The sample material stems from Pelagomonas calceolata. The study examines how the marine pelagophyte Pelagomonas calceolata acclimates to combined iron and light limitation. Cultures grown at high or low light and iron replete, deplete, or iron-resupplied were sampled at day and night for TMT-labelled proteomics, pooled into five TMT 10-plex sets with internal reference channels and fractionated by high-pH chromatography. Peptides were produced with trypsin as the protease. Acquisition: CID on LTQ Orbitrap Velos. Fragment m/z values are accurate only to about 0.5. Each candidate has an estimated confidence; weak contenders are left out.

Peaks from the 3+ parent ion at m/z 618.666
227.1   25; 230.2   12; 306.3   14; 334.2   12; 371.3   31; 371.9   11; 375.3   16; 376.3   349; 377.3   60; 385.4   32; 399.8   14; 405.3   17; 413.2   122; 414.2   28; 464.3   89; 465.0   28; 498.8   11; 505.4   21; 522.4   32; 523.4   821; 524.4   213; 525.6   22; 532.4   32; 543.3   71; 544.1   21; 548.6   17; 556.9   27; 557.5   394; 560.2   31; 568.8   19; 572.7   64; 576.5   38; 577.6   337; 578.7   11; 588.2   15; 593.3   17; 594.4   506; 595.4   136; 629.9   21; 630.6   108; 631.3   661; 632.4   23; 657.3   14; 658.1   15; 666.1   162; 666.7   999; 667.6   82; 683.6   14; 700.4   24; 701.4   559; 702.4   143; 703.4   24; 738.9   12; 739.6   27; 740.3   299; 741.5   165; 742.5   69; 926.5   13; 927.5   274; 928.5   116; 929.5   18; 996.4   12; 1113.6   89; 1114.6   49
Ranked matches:
* (tmt)-GGEDIPEWFAFK(tmt) [99%]
Molecular formula: C83[13C]8H130N16[15N]2O23; Share of listed intensity explained: 82%; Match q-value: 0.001
Peak identities:
227.1   25 "?"; 230.2   12 "?"; 306.3   14 "?"; 334.2   12 "?"; 371.3   31 "y4^2+"; 371.9   11 "?"; 375.3   16 "?"; 376.3   349 "y1"; 377.3   60 "y1 isotope"; 385.4   32 "?"; 399.8   14 "?"; 405.3   17 "?"; 413.2   122 "?"; 414.2   28 "?"; 464.3   89 "b7^2+ or y5^2+"; 465.0   28 "?"; 498.8   11 "?"; 505.4   21 "y2-H2O"; 522.4   32 "?"; 523.4   821 "y2"; 524.4   213 "y2 isotope"; 525.6   22 "?"; 532.4   32 "?"; 543.3   71 "?"; 544.1   21 "?"; 548.6   17 "?"; 556.9   27 "?"; 557.5   394 "b8^2+"; 560.2   31 "?"; 568.8   19 "?"; 572.7   64 "?"; 576.5   38 "y3-H2O"; 577.6   337 "y7^2+"; 578.7   11 "?"; 588.2   15 "?"; 593.3   17 "?"; 594.4   506 "y3"; 595.4   136 "y3 isotope"; 629.9   21 "?"; 630.6   108 "?"; 631.3   661 "b9^2+"; 632.4   23 "?"; 657.3   14 "?"; 658.1   15 "?"; 666.1   162 "?"; 666.7   999 "b10^2+"; 667.6   82 "?"; 683.6   14 "?"; 700.4   24 "?"; 701.4   559 "b5"; 702.4   143 "b5 isotope"; 703.4   24 "?"; 738.9   12 "?"; 739.6   27 "?"; 740.3   299 "b11^2+"; 741.5   165 "y4"; 742.5   69 "y4 isotope"; 926.5   13 "?"; 927.5   274 "y5 or b7"; 928.5   116 "?"; 929.5   18 "?"; 996.4   12 "?"; 1113.6   89 "b8"; 1114.6   49 "b8 isotope"